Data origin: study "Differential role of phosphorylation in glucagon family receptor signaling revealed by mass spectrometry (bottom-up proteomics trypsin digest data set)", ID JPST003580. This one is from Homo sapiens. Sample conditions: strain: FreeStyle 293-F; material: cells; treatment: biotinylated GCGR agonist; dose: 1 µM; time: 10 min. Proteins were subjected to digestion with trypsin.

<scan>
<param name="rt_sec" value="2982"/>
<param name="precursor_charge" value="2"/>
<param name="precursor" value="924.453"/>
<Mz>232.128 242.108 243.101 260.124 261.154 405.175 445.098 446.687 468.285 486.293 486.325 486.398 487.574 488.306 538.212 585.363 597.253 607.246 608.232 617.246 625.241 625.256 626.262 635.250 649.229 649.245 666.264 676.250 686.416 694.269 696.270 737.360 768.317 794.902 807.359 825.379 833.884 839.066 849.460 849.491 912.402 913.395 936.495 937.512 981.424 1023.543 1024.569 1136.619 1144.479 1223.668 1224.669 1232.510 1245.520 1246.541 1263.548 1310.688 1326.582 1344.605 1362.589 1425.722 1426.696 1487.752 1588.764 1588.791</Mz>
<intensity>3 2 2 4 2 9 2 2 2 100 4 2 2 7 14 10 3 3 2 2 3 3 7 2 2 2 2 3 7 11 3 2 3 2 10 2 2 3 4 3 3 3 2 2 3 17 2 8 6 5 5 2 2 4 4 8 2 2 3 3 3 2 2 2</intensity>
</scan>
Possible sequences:
1. [Carbamidomethyl]-TTYDSSLSSYTVPLEK - 0.55
Neutral mass: 1846.891 Da
Ion assignments: y4 = 486.293, y5 = 585.363, y6 = 686.416, y7 = 849.460, y8 = 936.495, y9 = 1023.543, y10 = 1136.619, y11 = 1223.668, y12 = 1310.688, y13 = 1425.722, y14 = 1588.764, y14^2 = 794.902, b2 = 260.124, b4 = 538.212, b5 = 625.241, b7 = 825.379, b8 = 912.402, b11 = 1263.548, b12 = 1362.589, y4-H2O = 468.285, b3-H2O = 405.175, b5-H2O = 607.246, b6-H2O = 694.269, b7-H2O = 807.359, b9-H2O = 981.424, b10-H2O = 1144.479, b11-H2O = 1245.520, b12-H2O = 1344.605, a2 = 232.128, a5 = 597.253, y11 isotope = 1224.669